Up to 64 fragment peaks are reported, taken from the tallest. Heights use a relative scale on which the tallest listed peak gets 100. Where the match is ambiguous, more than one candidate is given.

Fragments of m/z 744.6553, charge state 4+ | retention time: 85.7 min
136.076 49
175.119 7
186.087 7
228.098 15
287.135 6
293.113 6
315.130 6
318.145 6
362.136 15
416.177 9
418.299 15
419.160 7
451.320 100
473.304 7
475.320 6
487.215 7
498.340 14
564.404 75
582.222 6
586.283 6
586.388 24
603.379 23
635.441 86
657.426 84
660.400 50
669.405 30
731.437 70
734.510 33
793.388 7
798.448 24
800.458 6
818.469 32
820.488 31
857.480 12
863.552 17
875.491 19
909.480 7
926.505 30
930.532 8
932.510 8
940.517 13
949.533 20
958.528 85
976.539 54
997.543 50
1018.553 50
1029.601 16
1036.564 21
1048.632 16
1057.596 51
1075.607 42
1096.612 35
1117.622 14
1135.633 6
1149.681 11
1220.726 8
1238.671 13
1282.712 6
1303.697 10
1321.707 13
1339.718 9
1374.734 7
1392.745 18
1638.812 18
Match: [+304.2071]-IGQGASGTVYTAMDVATGQEVAIK[+304.2071], 99%
Formula: C117[13C]14H217N29[15N]4O42S
Error: -0.3 ppm
Intensity explained: 62%
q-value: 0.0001
Order not fixed by the main ion series: A12-V15, G18-Q19
Fragment annotation: 136.076 [imm. Y], 186.087 [internal GQ], 287.135 [internal TGQ], 315.130 [internal GQE], 416.177 [internal TGQE], 418.299 [b1], 419.160 [internal TAMD], 451.320 [y1], 475.320 [b2], 564.404 [y2], 603.379 [b3], 635.441 [y3], 660.400 [b4], 731.437 [b5], 734.510 [y4], 800.458 [b6-H2O], 818.469 [b6], 857.480 [b7-H2O], 863.552 [y5], 875.491 [b7], 958.528 [b8-H2O], 976.539 [b8], 1048.632 [y7], 1057.596 [b9-H2O], 1075.607 [b9], 1149.681 [y8], 1220.726 [y9], 1238.671 [b10], 1321.707 [b11-H2O], 1339.718 [b11], 1392.745 [b12-H2O], 1638.812 [b14-H2O]

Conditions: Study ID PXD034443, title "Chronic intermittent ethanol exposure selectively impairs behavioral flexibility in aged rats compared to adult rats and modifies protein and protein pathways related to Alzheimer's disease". Sample from Rattus norvegicus. Experimental condition: material: hippocampus; time: aged (70 weeks old at start); tmt mix: ethanol gavage and water gavage rats; fraction: 3. Digestion of the proteins employed trypsin. The instrument in this experiment was Q Exactive HF.